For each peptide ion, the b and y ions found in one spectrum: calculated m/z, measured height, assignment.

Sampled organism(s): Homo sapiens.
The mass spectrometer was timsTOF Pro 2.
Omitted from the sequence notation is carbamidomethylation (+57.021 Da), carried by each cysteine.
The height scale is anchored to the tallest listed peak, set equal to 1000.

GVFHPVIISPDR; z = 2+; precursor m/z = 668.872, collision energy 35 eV
- 175.1190:502 "y1"
- 304.1656:488 "b3"
- 387.1987:209 "y3"
- 441.2245:547 "b4"
- 474.2307:657 "y4"
- 538.2772:323 "b5"
- 587.3148:413 "y5"
- 637.3456:343 "b6"
- 700.3988:393 "y6"
- 750.4297:318 "b7"
- 799.4672:328 "y7"
- 863.5138:313 "b8"
- 896.5200:1000 "y8"
- 950.5458:249 "b9"
- 1033.5789:308 "y9"
- 1162.6255:50 "b11"
- 1180.6473:264 "y10"

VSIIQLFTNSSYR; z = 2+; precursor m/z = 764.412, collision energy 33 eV
- 300.1918:708 "b3"
- 338.1823:738 "y2"
- 413.2758:614 "b4"
- 425.2143:450 "y3"
- 512.2463:881 "y4"
- 541.3344:614 "b5"
- 626.2892:376 "y5"
- 654.4185:564 "b6"
- 727.3369:683 "y6"
- 801.4869:49 "b7"
- 874.4053:549 "y7"
- 902.5346:639 "b8"
- 987.4894:728 "y8"
- 1103.6095:480 "b10"
- 1115.5480:1000 "y9"
- 1228.6321:653 "y10"
- 1341.7162:579 "y11"

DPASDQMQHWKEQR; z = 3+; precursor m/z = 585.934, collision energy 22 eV
- 371.1561:650 "b4"
- 432.2201:844 "y3"
- 486.1831:906 "b5"
- 560.3151:594 "y4"
- 571.7798:956 "y8 2+"
- 635.8091:767 "y9 2+"
- 693.3226:1000 "y10 2+"
- 727.3119:461 "b12 2+"
- 736.8386:967 "y11 2+"
- 746.3944:950 "y5"
- 772.3572:528 "y12 2+"
- 873.3407:689 "b8"
- 883.4533:383 "y6"

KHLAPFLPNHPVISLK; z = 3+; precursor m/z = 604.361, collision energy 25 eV
- 266.1612:598 "b2"
- 379.2452:750 "b3"
- 450.2823:517 "b4"
- 502.7980:529 "y9 2+"
- 559.3400:553 "y10 2+"
- 578.3247:1000 "b10 2+"
- 656.4341:463 "y6"
- 681.4006:558 "y12 2+"
- 694.4035:361 "b6"
- 716.9192:447 "y13 2+"
- 732.9274:37 "b13 2+"
- 773.4612:438 "y14 2+"
- 776.4434:533 "b14 2+"
- 807.4875:438 "b7"
- 832.9854:631 "b15 2+"
- 841.9907:451 "y15 2+"
- 907.5359:787 "y8"
- 1004.5887:213 "y9"
- 1018.5833:254 "b9"

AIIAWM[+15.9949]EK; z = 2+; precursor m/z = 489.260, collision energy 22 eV
- 298.2125:868 "b3"
- 423.1908:1000 "y3"
- 609.2701:971 "y4"
- 680.3073:517 "y5"
- 793.3913:552 "y6"
- 906.4753:437 "y7"

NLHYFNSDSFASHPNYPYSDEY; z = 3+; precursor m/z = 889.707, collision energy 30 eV
- 426.1507:790 "y3"
- 513.1827:547 "y4"
- 613.2673:821 "b10 2+"
- 692.3018:479 "b12 2+"
- 773.2988:1000 "y6"
- 866.3792:684 "b15 2+"
- 936.3622:490 "y7"
- 947.9108:905 "b16 2+"
- 996.4372:574 "b17 2+"
- 1077.9689:905 "b18 2+"
- 1078.4589:547 "b9"
- 1121.4849:626 "b19 2+"
- 1178.9983:674 "b20 2+"
- 1243.5197:274 "b21 2+"

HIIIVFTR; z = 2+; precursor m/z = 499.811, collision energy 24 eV
- 251.1503:626 "b2"
- 364.2343:211 "b3"
- 423.2350:83 "y3"
- 477.3184:422 "b4"
- 522.3035:303 "y4"
- 576.3868:383 "b5"
- 635.3875:655 "y5"
- 723.4552:438 "b6"
- 748.4716:1000 "y6"
- 861.5557:415 "y7"

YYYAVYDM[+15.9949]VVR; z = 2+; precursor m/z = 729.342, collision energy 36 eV
- 327.1339:798 "b2"
- 490.1973:545 "b3"
- 520.2912:182 "y4"
- 561.2344:1000 "b4"
- 635.3181:667 "y5"
- 798.3815:959 "y6"
- 897.4499:303 "y7"
- 968.4870:737 "y8"
- 1131.5503:303 "y9"

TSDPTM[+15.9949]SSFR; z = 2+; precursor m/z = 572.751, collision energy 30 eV
- 643.2868:962 "y5"
- 736.2818:759 "b7"
- 744.3345:861 "y6"
- 841.3873:1000 "y7"
- 956.4142:949 "y8"

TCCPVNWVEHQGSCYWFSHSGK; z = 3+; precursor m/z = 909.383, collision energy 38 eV
- 262.0856:1000 "b2"
- 422.1162:321 "b3"
- 662.3256:359 "y6"
- 778.3245:525 "b13 2+"
- 997.9338:690 "y16 2+"
- 1011.4683:221 "y8"
- 1054.9552:409 "y17 2+"
- 1153.0159:674 "y19 2+"
- 1233.0311:867 "y20 2+"
- 1258.5310:282 "y10"
- 1468.6096:271 "b12"

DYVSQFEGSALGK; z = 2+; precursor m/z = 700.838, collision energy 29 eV
- 204.1343:133 "y2"
- 279.0975:1000 "b2"
- 378.1660:611 "b3"
- 465.1980:392 "b4"
- 532.3090:491 "y6"
- 593.2566:361 "b5"
- 661.3515:309 "y7"
- 740.3250:642 "b6"
- 808.4199:448 "y8"
- 869.3676:386 "b7"
- 926.3890:235 "b8"
- 936.4785:694 "y9"
- 1013.4211:410 "b9"
- 1023.5106:559 "y10"
- 1084.4581:265 "b10"
- 1122.5790:330 "y11"
- 1197.5422:349 "b11"

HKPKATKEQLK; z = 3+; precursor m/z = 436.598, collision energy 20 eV
- 388.2554:572 "y3"
- 409.2425:582 "y7 2+"
- 491.3089:323 "b4"
- 517.2980:279 "y4"
- 521.8164:1000 "y9 2+"
- 524.7985:866 "b9 2+"
- 562.3460:279 "b5"
- 581.3406:647 "b10 2+"
- 585.8639:916 "y10 2+"
- 645.3930:617 "y5"
- 746.4407:363 "y6"
- 817.4778:557 "y7"

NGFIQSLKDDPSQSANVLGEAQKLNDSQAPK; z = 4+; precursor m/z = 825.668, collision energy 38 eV
- 315.2027:683 "y3"
- 319.1401:432 "b3"
- 432.2242:312 "b4"
- 530.2933:448 "y5"
- 560.2827:399 "b5"
- 600.3226:328 "y11 2+"
- 693.3546:475 "y13 2+"
- 749.8967:1000 "y14 2+"
- 759.3632:388 "y7"
- 759.3652:688 "b14 2+"
- 760.3988:394 "b7"
- 799.4308:869 "y15 2+"
- 851.9052:497 "b16 2+"
- 856.4523:328 "y16 2+"
- 872.4472:410 "y8"
- 891.9709:541 "y17 2+"
- 935.4869:634 "y18 2+"
- 999.5162:497 "y19 2+"
- 1043.0322:672 "y20 2+"
- 1118.5476:612 "b10"
- 1128.6007:262 "y10"
- 1149.0720:126 "y22 2+"
- 1150.5613:208 "b22 2+"
- 1206.5854:284 "y23 2+"
- 1498.7860:246 "y14"

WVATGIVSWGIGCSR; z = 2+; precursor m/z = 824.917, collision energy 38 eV
- 286.1550:1000 "b2"
- 357.1921:742 "b3"
- 458.2398:709 "b4"
- 479.2031:720 "y4"
- 628.3453:796 "b6"
- 649.3086:893 "y6"
- 727.4138:1000 "b7"
- 814.4457:624 "b8"
- 835.3879:656 "y7"
- 922.4200:785 "y8"
- 1021.4884:656 "y9"
- 1057.5465:871 "b10"
- 1191.5939:97 "y11"
- 1292.6416:258 "y12"
- 1462.7471:538 "y14"